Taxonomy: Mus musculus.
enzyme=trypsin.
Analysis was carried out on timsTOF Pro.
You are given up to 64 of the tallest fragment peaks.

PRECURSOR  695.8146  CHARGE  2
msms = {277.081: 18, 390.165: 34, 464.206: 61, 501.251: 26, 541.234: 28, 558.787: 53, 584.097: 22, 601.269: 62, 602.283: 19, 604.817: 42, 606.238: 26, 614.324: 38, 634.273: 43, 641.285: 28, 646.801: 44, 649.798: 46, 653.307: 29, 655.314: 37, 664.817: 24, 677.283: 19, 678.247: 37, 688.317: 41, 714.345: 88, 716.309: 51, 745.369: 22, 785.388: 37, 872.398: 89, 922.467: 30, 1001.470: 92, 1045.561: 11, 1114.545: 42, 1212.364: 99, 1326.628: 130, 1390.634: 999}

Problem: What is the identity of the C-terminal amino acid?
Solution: R, arginine.

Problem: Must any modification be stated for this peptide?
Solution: Yes. To report: oxidation on M1.

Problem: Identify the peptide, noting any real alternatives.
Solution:
1. M[Oxidation]ELESALHDSSR, probability 99%

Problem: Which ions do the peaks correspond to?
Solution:
464.206,y4
601.269,y5
714.345,y6
785.388,y7
1001.470,y9
1114.545,y10
277.081,b2
390.165,b3
606.238,b5
677.283,b6